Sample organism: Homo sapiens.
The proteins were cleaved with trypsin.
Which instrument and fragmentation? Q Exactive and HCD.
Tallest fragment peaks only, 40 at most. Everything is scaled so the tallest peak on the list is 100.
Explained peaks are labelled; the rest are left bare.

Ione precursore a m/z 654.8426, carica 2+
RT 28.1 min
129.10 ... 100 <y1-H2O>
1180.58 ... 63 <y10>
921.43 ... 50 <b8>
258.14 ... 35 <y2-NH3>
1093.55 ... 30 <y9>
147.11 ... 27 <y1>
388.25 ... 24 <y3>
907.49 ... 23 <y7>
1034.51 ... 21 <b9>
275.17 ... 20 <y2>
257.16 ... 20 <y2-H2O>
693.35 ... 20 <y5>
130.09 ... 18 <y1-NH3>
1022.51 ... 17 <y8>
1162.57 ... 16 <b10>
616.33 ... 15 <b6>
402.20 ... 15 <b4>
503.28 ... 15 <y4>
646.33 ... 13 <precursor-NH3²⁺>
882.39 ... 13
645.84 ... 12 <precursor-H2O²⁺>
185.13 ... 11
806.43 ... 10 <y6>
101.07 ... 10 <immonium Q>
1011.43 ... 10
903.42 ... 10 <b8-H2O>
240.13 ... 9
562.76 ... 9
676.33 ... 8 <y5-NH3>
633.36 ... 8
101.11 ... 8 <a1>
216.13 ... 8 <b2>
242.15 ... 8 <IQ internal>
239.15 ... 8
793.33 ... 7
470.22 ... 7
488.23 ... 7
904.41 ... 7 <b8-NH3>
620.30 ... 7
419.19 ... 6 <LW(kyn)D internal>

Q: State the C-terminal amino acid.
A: Lysine, i.e. K.

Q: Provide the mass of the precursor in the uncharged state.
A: Multiplying (m/z − 1.00728) by 2 gives a neutral mass of 1307.671 Da.

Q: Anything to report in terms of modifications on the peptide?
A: Modified: yes (oxidation to kynurenine on W7).

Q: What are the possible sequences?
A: KSADTLW(kyn)DIQK 90%

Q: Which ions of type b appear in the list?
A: b2, b4, b6, b8, b9 and b10.